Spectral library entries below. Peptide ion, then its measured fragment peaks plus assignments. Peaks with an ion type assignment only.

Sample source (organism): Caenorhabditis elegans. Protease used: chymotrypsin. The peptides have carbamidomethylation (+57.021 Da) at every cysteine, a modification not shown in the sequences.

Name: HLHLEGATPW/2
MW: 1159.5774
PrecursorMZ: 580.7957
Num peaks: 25
110.071 49 immonium H
159.092 13 immonium W
171.113 16 int(TP-28)
199.108 19 int(TP)
205.097 157 y1
223.156 80 a2
251.150 191 b2
302.150 999 y2
364.235 20 int(LHL)
388.210 77 b3
403.198 32 y3
437.215 18 int(HLEG)
473.299 21 a4
493.278 16 int(LHLE)
501.294 51 b4
602.342 17 a5
630.336 93 b5
669.346 11 b6-18
687.358 123 b6
730.400 93 a7
740.385 20 b7-18
758.395 151 b7
831.448 45 a8
841.433 199 b8-18
859.443 86 b8
Posterior probability: 99%